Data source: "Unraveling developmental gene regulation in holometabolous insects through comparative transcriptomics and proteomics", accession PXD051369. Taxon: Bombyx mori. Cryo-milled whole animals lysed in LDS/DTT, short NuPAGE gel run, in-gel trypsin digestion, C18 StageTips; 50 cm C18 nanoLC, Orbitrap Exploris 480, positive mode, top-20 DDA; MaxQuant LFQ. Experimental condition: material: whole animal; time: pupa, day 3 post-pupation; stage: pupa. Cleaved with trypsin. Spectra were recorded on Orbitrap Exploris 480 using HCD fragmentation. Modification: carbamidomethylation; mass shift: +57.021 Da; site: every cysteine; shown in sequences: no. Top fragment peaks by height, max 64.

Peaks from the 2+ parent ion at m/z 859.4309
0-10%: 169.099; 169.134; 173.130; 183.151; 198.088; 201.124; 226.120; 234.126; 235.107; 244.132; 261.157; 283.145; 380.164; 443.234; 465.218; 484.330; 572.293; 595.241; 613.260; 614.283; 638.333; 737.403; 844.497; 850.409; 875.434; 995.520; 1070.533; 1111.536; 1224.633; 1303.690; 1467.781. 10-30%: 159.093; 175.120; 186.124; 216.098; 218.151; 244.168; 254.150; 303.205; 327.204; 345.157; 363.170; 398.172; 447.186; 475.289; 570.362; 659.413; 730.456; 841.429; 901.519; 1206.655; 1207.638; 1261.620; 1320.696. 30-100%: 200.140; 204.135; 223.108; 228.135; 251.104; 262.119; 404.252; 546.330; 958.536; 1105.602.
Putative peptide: SYFNTFGGNALAATVGK
Estimated confidence: 99%
Runners-up: n/a
Modifications: none
Molecular formula: C78H116N20O24
Monoisotopic mass: 1716.8471 Da
Precursor error: +0.1 ppm
Explained intensity: 67%
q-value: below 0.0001
Source protein: Alanine--glyoxylate aminotransferase 2, mitochondrial (A0A8R1WNI7)
Protein positions: 345-361
Precursor neutral mass: 1716.847 Da
Order taken from the database: S1-Y2, G16-K17
Peak assignments: 204.135 = y2 +GK; 303.205 = y3 +V; 404.252 = y4 +T; 475.289 = y5 +A; 546.330 = y6 +A; 659.413 = y7 +L; 730.456 = y8 +A; 844.497 = y9 +N; 901.519 = y10 +G; 958.536 = y11 +G; 1105.602 = y12 +F; 1206.655 = y13 +T; 1320.696 = y14 +N; 1467.781 = y15 +F; 251.104 = b2 +SY; 398.172 = b3 +F; 613.260 = b5 +NT; 186.124 = y2-H2O; 380.164 = b3-H2O; 223.108 = a2; 173.130 = int TV-CO; 198.088 = int NT-H2O; 201.124 = int TV; 216.098 = int NT; 226.120 = int AAT-H2O; 234.126 = int FN-CO; 244.132 = int AAT; 262.119 = int FN; 327.204 = int ALAA; 345.157 = int FNT-H2O; 363.170 = int FNT